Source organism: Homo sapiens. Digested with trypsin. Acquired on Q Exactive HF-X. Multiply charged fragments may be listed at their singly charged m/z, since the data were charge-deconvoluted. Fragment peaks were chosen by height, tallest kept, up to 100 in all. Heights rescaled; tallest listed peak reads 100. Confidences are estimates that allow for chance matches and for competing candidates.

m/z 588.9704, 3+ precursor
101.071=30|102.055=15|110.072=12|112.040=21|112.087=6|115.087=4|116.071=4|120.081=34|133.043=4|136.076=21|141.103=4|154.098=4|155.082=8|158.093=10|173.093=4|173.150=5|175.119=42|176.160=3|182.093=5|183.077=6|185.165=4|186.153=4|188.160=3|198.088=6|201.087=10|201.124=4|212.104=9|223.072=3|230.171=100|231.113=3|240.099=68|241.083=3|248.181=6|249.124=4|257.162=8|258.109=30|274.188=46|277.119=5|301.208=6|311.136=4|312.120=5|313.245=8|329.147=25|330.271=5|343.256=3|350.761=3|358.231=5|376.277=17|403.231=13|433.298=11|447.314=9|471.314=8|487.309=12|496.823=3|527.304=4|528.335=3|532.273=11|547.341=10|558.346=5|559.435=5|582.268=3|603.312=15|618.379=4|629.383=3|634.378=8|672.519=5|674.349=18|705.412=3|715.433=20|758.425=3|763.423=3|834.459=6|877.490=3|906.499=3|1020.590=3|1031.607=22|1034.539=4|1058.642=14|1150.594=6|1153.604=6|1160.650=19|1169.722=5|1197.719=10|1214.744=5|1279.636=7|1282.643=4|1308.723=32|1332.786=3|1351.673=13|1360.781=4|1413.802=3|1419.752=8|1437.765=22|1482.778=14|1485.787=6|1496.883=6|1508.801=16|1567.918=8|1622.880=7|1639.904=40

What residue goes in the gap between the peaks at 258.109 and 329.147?
The peaks are 71.038 apart, matching alanine (A) with residue mass 71.037.

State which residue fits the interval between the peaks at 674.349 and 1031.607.
The match is lysine (K) with a TMT 6/10/11-plex tag: gap 357.258, residue mass 357.258.

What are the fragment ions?
y_1+: 175.119
y_2+: 274.188
y_3+: 403.231
y_4+: 532.273
y_5+: 603.312
y_6+: 674.349
y_7+: 1031.607
y_8+: 1160.650
b_2+: 258.109
b_3+: 329.147
y_1-NH3+: 158.093
y_2-NH3+: 257.162
b_2-H2O+: 240.099
b_2-NH3+: 241.083
b_3-H2O+: 311.136
b_3-NH3+: 312.120
a_1+: 102.055
internal EK(+229.16)A: 558.346
internal EK(+229.16)AA: 629.383
internal FEK(+229.16): 634.378
internal FEK(+229.16)A: 705.412
internal EFEK(+229.16): 763.423
immonium Q: 101.071
immonium R-NH3: 112.087
immonium F: 120.081
tag ion: 230.171

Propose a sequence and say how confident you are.
(+42.01)-SQAEFEK(+229.16)AAEEVR
Confidence: almost certain, 99%

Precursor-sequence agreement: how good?
Theoretical m/z = 588.9704, thus error = 0.0 ppm.

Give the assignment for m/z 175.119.
Ion: y_1+. m/z: 175.119. Corresponds to the last residue (R), charge 1+.

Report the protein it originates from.
Acyl-CoA-binding protein (DBI, P07108), residues 2 to 14.